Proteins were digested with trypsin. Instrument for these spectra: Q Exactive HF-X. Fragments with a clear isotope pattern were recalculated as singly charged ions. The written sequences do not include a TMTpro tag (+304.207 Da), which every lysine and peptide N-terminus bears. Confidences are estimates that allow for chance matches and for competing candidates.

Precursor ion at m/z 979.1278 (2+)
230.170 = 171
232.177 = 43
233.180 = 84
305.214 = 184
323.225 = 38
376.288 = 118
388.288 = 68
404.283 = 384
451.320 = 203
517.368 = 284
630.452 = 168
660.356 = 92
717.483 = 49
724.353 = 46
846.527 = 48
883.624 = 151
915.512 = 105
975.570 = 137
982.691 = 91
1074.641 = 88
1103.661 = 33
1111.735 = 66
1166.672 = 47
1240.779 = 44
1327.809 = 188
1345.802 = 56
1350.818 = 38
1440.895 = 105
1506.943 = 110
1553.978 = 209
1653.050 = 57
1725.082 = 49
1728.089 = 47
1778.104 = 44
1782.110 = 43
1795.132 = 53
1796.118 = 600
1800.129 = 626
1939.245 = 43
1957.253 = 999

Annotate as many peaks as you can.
[(451.320, "y_1 +K"), (883.624, "y_2 +K"), (982.691, "y_3 +V"), (1111.735, "y_4 +E"), (1240.779, "y_5 +E"), (1327.809, "y_6 +S"), (1440.895, "y_7 +I"), (1553.978, "y_8 +L"), (404.283, "b_1 +V"), (517.368, "b_2 +L"), (630.452, "b_3 +I"), (717.483, "b_4 +S"), (846.527, "b_5 +E"), (975.570, "b_6 +E"), (1074.641, "b_7 +V"), (1506.943, "b_8 +K"), (376.288, "a_1"), (1957.253, "prec"), (305.214, "intact tag")]

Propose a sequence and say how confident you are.
VLISEEVKK, firm, 99%